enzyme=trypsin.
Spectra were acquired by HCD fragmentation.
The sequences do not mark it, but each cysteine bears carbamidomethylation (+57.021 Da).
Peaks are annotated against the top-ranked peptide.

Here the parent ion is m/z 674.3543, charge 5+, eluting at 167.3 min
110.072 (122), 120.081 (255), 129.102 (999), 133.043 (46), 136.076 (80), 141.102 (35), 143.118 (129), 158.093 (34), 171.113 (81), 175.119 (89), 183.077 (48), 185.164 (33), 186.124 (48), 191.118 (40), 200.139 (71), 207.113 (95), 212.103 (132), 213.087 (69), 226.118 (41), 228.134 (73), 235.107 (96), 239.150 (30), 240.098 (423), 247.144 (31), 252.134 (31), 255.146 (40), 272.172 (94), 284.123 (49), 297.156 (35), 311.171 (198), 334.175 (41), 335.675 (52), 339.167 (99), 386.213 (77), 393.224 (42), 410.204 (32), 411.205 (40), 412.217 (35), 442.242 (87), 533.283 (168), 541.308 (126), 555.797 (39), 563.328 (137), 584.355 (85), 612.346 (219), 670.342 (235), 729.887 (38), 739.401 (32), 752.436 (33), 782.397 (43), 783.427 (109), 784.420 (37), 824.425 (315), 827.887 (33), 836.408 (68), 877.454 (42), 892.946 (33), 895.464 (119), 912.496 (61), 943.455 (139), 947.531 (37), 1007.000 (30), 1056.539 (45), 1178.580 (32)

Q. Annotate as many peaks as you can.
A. 175.119 is y1 | 272.172 is y2 | 386.213 is y3 | 533.283 is y4 | 670.342 is y5 | 335.675 is y5 2+ | 783.427 is y6 | 943.455 is y7 | 1056.539 is y8 | 836.408 is y14 2+ | 892.946 is y15 2+ | 782.397 is y20 3+ | 442.242 is b4 | 541.308 is b5 | 612.346 is b6 | 824.425 is b8 | 895.464 is b9 | 555.797 is b11 2+ | 158.093 is y1-NH3 | 255.146 is y2-NH3 | 827.887 is y14-NH3 2+ | 239.150 is b2-NH3 | 120.081 is b2-NH3 2+ | 877.454 is b9-H2O | 584.355 is a6 | 143.118 is VA-CO internal | 171.113 is VA internal | 186.124 is GK internal | 200.139 is AK internal | 207.113 is SF-CO internal | 212.103 is NP internal | 213.087 is PD internal | 228.134 is LN internal | 235.107 is SF internal | 247.144 is FV internal | 284.123 is APD internal | 334.175 is SFV internal | 412.217 is PDAK internal | 110.072 is Imm-H | 133.043 is Imm-C(cam)

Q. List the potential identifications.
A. VRGEVAPDAKSFVLNLGKDSNNLCLHFNPR (confident)

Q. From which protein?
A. Galectin-1 (LGALS1, P09382), residues 20 to 49.